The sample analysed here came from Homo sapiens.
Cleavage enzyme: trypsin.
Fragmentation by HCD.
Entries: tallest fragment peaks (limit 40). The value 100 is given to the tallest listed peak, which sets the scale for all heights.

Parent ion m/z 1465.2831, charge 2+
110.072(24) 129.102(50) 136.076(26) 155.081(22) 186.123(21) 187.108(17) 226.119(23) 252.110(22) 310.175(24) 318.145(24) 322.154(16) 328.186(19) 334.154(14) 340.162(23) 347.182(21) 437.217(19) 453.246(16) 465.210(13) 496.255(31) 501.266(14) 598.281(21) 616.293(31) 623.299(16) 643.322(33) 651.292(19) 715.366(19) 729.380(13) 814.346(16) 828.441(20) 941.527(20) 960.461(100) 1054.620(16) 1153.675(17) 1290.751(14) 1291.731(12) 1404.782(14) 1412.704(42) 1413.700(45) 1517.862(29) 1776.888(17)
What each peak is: 110.072 = imm. H, 129.102 = y1-18, 136.076 = imm. Y, 155.081 = internal PG, 186.123 = internal GK, 187.108 = b2, 226.119 = internal PQ, 252.110 = internal HN, 310.175 = y2, 318.145 = internal PGY, 328.186 = internal DVL, 334.154 = internal FW, 340.162 = internal PQN, 453.246 = internal NLPQ, 465.210 = internal PGYF, 496.255 = y3, 501.266 = b5, 598.281 = b6-18, 616.293 = b6, 643.322 = y4, 651.292 = internal PGYFW, 715.366 = b7, 828.441 = b8, 941.527 = b9, 960.461 = y7, 1054.620 = b10, 1153.675 = b11, 1290.751 = b12, 1404.782 = b13, 1412.704 = y11, 1413.700 = y11+i, 1517.862 = b14, 1776.888 = y14
Peptide call: VSEGKDVLLLVHNLPQNLPGYFWYK [very high]
Formula: C140H209N33O36
Calculated monoisotopic mass: 2928.5538 Da
Error: -0.7 ppm
Share of listed intensity explained: 88%
Cleavages seen: 15 of 24
Source protein: Pregnancy-specific beta-1-glycoprotein 9 (PSG9, Q00887)
Position in protein: 45-69
Observed mass: 2928.552 Da